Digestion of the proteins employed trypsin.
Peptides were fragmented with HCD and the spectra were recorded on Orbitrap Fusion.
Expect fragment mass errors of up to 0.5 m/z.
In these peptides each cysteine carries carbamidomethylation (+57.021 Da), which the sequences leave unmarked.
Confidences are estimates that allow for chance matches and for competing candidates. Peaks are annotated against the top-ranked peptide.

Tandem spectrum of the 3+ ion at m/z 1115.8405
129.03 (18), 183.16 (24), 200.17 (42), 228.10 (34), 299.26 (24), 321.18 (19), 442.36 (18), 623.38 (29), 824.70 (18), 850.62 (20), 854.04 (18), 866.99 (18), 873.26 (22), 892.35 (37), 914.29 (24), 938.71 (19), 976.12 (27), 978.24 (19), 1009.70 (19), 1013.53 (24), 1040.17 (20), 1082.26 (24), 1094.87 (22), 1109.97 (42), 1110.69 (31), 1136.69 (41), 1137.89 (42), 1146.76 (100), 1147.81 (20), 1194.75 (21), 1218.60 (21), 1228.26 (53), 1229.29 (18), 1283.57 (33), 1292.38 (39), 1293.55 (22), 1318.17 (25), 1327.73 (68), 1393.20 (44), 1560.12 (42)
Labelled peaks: y5 at 623.38 | y8 at 914.29 | y9 at 1013.53 | y22 2+ at 1146.76 | y23 2+ at 1228.26 | y24 2+ at 1292.38 | y25 2+ at 1327.73 | y26 2+ at 1393.20 | y27 3+ at 978.24 | y29 2+ at 1560.12 | y29 3+ at 1040.17 | b2 at 228.10 | b3 at 299.26 | b15-H2O 2+ at 824.70 | a2 at 200.17 | parent-H2O 3+ at 1109.97
Candidate sequences:
* NLADFMAQYPATNVEVAGHTDSVGPDAYNQK + a sodium ion in place of a proton (+21.982 Da) (site open), 0.40